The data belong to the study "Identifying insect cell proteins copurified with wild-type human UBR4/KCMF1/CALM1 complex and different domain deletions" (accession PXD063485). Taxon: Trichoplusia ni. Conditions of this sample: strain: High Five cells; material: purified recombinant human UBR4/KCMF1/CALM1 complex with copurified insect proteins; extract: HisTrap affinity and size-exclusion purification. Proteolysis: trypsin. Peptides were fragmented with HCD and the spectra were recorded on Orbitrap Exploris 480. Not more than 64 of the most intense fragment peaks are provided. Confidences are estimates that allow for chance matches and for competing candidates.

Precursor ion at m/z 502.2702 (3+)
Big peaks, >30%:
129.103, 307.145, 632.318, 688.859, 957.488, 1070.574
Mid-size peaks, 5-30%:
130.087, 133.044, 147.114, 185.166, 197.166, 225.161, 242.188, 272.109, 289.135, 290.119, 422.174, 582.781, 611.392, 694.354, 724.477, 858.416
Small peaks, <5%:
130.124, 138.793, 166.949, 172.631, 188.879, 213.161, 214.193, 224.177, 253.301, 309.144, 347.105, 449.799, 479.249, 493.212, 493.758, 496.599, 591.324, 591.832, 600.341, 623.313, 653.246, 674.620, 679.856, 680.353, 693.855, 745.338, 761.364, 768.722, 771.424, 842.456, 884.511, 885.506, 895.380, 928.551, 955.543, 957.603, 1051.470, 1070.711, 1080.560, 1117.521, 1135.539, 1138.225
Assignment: KIVLRLEC(cam)ADC(cam)K
Probability correct: 0.99
Matched intensity: 66% | Bond coverage: 10 of 11 | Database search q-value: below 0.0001 | Species: Trichoplusia ni | Precursor neutral mass: 1503.789 Da | Residues whose order the peaks leave open: L6-E7
Labelled peaks:
- 129.103: y1-H2O
- 130.087: y1-NH3
- 133.044: C(cam) immonium
- 147.114: y1
- 185.166: IV-CO internal
- 213.161: IV internal
- 214.193: a2
- 224.177: b2-H2O
- 225.161: b2-NH3
- 242.188: b2
- 289.135: y2-H2O
- 290.119: y2-NH3
- 307.145: y2
- 347.105: C(cam)AD internal
- 422.174: y3
- 493.212: y4
- 496.599: parent-NH3^3
- 582.781: y9^2
- 591.324: b10-NH3^2
- 623.313: y10-H2O^2
- 632.318: y10^2
- 653.246: y5
- 679.856: b11^2
- 680.353: y11-NH3^2
- 688.859: y11^2
- 895.380: y7
- 1051.470: y8